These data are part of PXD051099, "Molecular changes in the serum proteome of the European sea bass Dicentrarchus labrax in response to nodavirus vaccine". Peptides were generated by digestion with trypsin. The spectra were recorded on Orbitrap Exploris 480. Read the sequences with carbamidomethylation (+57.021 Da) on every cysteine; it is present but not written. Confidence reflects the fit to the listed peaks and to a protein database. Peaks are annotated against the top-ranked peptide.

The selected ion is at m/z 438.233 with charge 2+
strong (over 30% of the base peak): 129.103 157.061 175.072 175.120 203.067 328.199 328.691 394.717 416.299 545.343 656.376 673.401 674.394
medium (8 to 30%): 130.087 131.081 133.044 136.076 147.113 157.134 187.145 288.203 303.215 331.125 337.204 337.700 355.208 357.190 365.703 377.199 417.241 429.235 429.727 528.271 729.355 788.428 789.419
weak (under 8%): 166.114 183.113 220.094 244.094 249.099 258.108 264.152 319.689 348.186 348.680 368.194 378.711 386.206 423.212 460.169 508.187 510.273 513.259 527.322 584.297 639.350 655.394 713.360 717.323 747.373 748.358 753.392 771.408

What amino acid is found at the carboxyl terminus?
Lysine [K].

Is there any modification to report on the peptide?
No.

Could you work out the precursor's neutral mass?
Multiplying (m/z − 1.00728) by 2 gives a neutral mass of 874.451 Da.

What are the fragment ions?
{"y1": 147.113, "y2": 303.215, "y3": 416.299, "y4": 545.343, "y5": 673.401, "y5^2": 337.204, "y6": 788.428, "y6^2": 394.717, "b2": 203.067, "b3": 331.125, "b4": 460.169, "b6": 729.355, "y1-H2O": 129.103, "y1-NH3": 130.087, "y5-H2O": 655.394, "y5-NH3": 656.376, "y5-H2O^2": 328.199, "y5-NH3^2": 328.691, "y6-NH3": 771.408, "y6-NH3^2": 386.206, "a2": 175.072, "int DQ": 244.094, "int QE": 258.108}

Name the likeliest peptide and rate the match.
SDQELRK
ID confidence: 99%

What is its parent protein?
Serotransferrin (A0A8C4EL87), residues 81 to 87 (other genes whose proteins hold it: 4).

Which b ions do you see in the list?
b2, b3, b4 and b6.

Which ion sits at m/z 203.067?
m/z 203.067 represents b2, namely the first 2 residues (SD), charge 1+.

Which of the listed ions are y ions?
y1, y2, y3, y4, y5 and y6.